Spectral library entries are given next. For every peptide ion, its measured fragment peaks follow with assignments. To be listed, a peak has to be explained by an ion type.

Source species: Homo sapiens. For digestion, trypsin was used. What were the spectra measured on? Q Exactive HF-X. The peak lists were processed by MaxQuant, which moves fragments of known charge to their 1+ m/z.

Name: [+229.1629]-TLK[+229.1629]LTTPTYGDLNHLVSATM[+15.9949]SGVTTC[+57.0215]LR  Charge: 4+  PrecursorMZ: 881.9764
110.072 100 imm. H; 136.076 11 imm. Y;
175.119 17 y1; 230.171 29 cleaved tag;
251.151 5 int HL; 801.562 6 b3;
806.419 5 y7; 893.450 6 y8;
914.646 6 b4; 976.491 4 y9-64;
1015.695 11 b5; 1077.538 7 y10-64;
1098.733 4 b6-18; 1116.743 22 b6;
1148.575 5 y11-64; 1235.608 16 y12-64;
1299.605 4 y12; 1314.843 13 b8;
1334.675 13 y13-64; 1398.674 4 y13;
1477.907 6 b9; 1534.930 5 b10;
1649.957 56 b11; 1763.048 16 b12;
1877.084 46 b13; 1986.148 9 a14;
1997.122 7 b14-17; 2014.142 23 b14;
2127.229 6 b15
Conf.: 0.99

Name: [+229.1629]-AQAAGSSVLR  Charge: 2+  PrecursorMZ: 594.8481
112.087 11 imm. R-17; 158.093 15 y1-17;
175.119 80 y1; 230.171 78 cleaved tag;
271.176 12 y2-17; 273.213 11 a1;
301.208 15 b1; 429.267 12 b2;
500.304 12 b3; 628.363 8 b5;
689.396 6 y7; 715.396 8 b6;
760.433 7 y8; 802.428 19 b7;
888.493 10 y9; 901.496 8 b8;
1188.694 100 precursor
Conf.: 0.99